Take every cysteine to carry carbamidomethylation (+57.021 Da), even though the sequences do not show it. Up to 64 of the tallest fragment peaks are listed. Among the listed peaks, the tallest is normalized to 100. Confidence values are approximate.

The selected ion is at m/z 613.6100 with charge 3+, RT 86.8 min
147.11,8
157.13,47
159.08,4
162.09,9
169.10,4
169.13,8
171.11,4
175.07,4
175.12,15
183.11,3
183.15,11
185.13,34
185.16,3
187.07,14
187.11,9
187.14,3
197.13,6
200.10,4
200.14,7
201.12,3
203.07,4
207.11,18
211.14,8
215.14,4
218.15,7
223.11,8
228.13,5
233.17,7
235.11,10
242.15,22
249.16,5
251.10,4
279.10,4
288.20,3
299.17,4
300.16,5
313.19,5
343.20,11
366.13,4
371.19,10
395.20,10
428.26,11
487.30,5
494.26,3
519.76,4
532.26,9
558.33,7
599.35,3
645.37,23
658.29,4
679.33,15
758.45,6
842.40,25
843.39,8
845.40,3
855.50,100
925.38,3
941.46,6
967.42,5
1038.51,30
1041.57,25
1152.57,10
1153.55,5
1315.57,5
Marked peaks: 175.12 -> y(1) +R | 395.20 -> y(3) +GY | 532.26 -> y(4) +H | 679.33 -> y(5) +F | 842.40 -> y(6) +Y | 941.46 -> y(7) +V | 1038.51 -> y(8) +P | 519.76 -> y(8) 2+ | 1152.57 -> y(9) +N | 235.11 -> b(2) +FS | 207.11 -> a(2) | 366.13 -> int SYD
Shortlist:
  FSYDSSNPVYFHGYR (0.99)
Modified residues: none | Precursor error: +1.2 ppm | Intensity explained: 23% | Bond coverage: 9 of 14 | Measured neutral mass: 1837.808 Da
Looks chimeric with: ALGEPLSAAQLR [z=2] - 185.13 -> b(2) | 242.15 -> b(3) | 288.20 -> y(2) | 371.19 -> b(4) | 487.30 -> y(4) | 558.33 -> y(5) | 645.37 -> y(6) | 758.45 -> y(7) | 855.50 -> y(8) | 1041.57 -> y(10)

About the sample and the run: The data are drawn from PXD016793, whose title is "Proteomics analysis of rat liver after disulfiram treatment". The sample was taken from Rattus norvegicus. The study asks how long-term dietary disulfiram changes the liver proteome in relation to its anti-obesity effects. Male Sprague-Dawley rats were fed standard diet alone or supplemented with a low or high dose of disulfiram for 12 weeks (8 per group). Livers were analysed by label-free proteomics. Liver homogenized in sodium deoxycholate buffer, reduced/alkylated (TCEP, chloroacetamide), trypsin digested, SDB-RPS StageTip cleanup; nanoLC C18 120 min gradient, Q Exactive HF-X DDA top20 HCD positive mode; MaxQuant LFQ. The peptides result from digestion with trypsin. Acquired with HCD fragmentation.